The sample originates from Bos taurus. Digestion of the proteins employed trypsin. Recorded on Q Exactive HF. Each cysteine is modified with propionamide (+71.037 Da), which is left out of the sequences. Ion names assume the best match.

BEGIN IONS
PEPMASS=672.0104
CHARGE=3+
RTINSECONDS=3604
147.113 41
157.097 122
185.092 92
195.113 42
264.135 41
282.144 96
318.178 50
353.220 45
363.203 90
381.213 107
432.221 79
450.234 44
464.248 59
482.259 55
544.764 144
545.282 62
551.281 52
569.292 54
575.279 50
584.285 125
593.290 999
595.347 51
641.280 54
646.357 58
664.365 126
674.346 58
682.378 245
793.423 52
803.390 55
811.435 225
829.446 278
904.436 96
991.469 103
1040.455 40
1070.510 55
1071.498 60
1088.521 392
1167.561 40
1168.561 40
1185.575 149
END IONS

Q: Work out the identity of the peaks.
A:
* 147.113 = y1
* 318.178 = y3
* 432.221 = y4
* 674.346 = y6
* 803.390 = y7
* 904.436 = y8
* 991.469 = y9
* 1088.521 = y10
* 544.764 = y10 2+
* 1185.575 = y11
* 593.290 = y11 2+
* 185.092 = b2
* 282.144 = b3
* 569.292 = b6
* 682.378 = b7
* 829.446 = b8
* 1070.510 = y10-H2O
* 1071.498 = y10-NH3
* 1167.561 = y11-H2O
* 584.285 = y11-H2O 2+
* 264.135 = b3-H2O
* 450.234 = b5-H2O
* 551.281 = b6-H2O
* 664.365 = b7-H2O
* 811.435 = b8-H2O
* 157.097 = a2
* 195.113 = internal PP
* 381.213 = internal PPSV
* 482.259 = internal PPSVT
* 595.347 = internal PPSVTL
* 641.280 = internal PPSTEE
* 1168.561 = y11-H2O iso1

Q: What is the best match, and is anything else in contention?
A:
* SPPSVTLFPPSTEELNGNK (98%)

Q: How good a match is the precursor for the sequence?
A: Using the theoretical m/z of 672.0091, one obtains an error of +1.9 ppm.

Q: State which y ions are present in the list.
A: y1, y3, y4, y6, y7, y8, y9, y10 and y11.